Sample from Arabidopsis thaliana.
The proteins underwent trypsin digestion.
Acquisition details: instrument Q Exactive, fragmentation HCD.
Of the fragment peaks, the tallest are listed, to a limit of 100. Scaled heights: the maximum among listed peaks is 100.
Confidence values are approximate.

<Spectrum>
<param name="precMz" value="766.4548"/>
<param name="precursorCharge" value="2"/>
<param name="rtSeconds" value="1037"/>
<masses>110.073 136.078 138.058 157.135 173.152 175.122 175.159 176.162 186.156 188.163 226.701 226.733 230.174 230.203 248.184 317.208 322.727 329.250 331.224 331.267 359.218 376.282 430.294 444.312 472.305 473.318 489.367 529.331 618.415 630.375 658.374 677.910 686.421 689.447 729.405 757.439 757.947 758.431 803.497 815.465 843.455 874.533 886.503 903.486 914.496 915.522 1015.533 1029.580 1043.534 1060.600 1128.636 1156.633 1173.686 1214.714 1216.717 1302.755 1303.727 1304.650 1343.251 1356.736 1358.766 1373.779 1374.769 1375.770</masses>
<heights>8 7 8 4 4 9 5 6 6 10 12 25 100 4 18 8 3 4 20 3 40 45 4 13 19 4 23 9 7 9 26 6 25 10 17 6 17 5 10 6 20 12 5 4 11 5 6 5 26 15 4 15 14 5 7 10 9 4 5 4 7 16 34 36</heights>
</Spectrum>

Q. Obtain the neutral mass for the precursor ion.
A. Mass (neutral) 1530.895 Da, computed as (m/z − 1.00728) × 2.

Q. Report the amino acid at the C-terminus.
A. Lysine, symbol K.

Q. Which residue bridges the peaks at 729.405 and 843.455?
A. Gap of 114.050 observed, consistent with residue mass 114.043 for asparagine (N).

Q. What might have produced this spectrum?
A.
- [TMT6plex]-ELGEANAEIK[TMT6plex] (prob. 0.99)

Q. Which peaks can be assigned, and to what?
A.
- 376.282: y1
- 489.367: y2
- 618.415: y3
- 689.447: y4
- 803.497: y5
- 874.533: y6
- 1060.600: y8
- 1173.686: y9
- 359.218: b1
- 472.305: b2
- 529.331: b3
- 658.374: b4
- 729.405: b5
- 843.455: b6
- 914.496: b7
- 1043.534: b8
- 1156.633: b9
- 331.224: a1
- 444.312: a2
- 630.375: a4
- 815.465: a6
- 886.503: a7
- 1015.533: a8
- 1128.636: a9
- 757.439: prec-H2O++
- 757.947: prec-NH3++
- 230.174: whole tag

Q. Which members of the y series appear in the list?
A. y1, y2, y3, y4, y5, y6, y8 and y9.

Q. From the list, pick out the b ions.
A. b1, b2, b3, b4, b5, b6, b7, b8 and b9.